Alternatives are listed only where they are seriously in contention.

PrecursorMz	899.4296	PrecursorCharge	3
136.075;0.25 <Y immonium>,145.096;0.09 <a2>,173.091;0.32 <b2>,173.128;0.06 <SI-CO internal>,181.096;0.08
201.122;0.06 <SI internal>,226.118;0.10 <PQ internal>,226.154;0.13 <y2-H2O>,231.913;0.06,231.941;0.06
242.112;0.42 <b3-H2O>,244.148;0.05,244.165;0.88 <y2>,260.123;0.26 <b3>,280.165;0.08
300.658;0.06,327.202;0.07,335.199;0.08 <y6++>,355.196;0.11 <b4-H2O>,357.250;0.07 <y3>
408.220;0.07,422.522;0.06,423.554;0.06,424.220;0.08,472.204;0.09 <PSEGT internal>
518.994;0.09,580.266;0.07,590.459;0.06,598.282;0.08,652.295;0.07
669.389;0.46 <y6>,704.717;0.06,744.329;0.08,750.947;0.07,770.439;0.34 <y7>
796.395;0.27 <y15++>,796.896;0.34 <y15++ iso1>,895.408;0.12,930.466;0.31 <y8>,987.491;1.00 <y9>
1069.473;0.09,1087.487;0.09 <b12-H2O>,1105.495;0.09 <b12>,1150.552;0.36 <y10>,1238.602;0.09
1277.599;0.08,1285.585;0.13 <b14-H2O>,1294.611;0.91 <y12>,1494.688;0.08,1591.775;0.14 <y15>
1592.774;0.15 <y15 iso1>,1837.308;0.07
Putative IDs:
* TASISSSPSEGTPTVGSYGC(+57.02)TPQSLPK (confidence 0.90)
Precursor error: +0.8 ppm | Explained intensity: 80% | Bond coverage: 11 of 26 | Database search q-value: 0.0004 | Neutral mass: 2695.267 Da

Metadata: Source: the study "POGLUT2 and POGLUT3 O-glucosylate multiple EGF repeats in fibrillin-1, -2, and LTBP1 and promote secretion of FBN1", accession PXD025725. The biological source of the sample is Homo sapiens. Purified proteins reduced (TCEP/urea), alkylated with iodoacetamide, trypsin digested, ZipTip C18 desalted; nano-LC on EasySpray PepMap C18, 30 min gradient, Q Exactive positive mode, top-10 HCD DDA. Conditions of this sample: strain: HEK293T; material: recombinant protein purified from conditioned medium; genotype: wild type; protein: FBN2 C-terminal fragment. Protein cleavage by trypsin. Acquisition: HCD on Q Exactive.